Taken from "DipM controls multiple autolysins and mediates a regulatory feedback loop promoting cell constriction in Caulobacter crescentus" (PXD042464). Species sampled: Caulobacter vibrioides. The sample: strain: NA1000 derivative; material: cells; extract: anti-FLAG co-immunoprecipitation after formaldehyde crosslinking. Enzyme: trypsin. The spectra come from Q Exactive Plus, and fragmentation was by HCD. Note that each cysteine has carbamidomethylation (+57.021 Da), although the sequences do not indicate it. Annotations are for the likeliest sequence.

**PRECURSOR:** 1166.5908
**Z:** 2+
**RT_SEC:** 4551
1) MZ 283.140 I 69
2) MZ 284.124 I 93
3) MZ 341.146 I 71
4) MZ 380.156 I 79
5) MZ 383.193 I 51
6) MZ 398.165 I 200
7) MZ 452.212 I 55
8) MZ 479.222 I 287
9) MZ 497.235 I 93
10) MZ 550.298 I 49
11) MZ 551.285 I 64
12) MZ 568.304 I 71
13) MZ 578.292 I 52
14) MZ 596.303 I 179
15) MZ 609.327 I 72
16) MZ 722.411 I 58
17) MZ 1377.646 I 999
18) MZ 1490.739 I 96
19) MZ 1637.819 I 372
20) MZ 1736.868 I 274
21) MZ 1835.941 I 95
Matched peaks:
y5	609.327
y6	722.411
y12	1377.646
y13	1490.739
y14	1637.819
y15	1736.868
y16	1835.941
b6	497.235
b7	596.303
b6-H2O	479.222
b7-H2O	578.292
internal-GGPA	283.140
internal-PAD	284.124
internal-GPAD	341.146
internal-PADV	383.193
Interpretation: VGGPADVVFLPADEQDLSDFLK
Confidence: 0.90
Modified residues: none | Mass error: +1.5 ppm | Explained intensity: 85% | Bond coverage: 7 of 21 | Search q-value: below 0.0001 | Protein's organism: Caulobacter vibrioides | Stretches of unproven order: V1-D6, P11-D16, S18-K22